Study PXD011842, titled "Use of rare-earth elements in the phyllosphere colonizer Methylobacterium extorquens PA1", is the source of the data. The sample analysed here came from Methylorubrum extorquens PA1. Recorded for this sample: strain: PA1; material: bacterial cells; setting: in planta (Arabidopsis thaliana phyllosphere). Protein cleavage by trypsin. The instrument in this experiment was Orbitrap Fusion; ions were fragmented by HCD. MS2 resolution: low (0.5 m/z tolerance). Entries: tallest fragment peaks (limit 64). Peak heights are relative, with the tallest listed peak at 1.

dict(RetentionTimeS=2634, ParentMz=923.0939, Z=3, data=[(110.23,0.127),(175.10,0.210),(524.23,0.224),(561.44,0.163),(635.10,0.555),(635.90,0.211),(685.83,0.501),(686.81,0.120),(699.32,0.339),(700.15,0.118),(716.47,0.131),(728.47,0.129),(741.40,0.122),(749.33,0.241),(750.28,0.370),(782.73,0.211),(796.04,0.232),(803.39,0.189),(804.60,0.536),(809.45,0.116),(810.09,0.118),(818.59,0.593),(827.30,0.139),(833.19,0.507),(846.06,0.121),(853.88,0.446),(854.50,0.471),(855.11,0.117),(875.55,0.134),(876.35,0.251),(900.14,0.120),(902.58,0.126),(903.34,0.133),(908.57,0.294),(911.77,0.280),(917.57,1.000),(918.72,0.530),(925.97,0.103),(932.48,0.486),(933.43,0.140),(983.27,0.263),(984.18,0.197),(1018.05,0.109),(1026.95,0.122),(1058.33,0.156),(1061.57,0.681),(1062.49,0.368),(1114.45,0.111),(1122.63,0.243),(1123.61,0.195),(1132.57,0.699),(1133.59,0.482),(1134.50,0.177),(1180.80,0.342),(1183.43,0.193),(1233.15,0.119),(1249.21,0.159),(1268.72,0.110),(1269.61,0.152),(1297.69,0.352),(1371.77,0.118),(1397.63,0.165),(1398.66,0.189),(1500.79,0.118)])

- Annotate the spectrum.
  y1 175.10; y6 716.47; y7 803.39; y8 932.48; y9 1061.57; y10 1132.57; y11 1269.61; y12++ 685.83; y18++ 1058.33; y19++ 1122.63; y21+++ 833.19; b5 524.23; b10++ 561.44; b11 1268.72; b11++ 635.10; b12 1397.63; b12++ 699.32; b14++ 818.59; b15++ 853.88; b17++ 983.27; b18++ 1026.95; b21++ 1183.43; b14-H2O++ 809.45; y13++ or b13++ 750.28; precursor-H2O+++ 917.57; H immonium 110.23; y8 13C 933.43; y9 13C 1062.49; y10 13C 1133.59

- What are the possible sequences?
  AAEHDELRQAFETHAEESANQVER 99%

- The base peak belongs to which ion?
  m/z 917.57 represents precursor-H2O+++, namely the whole peptide after loss of water.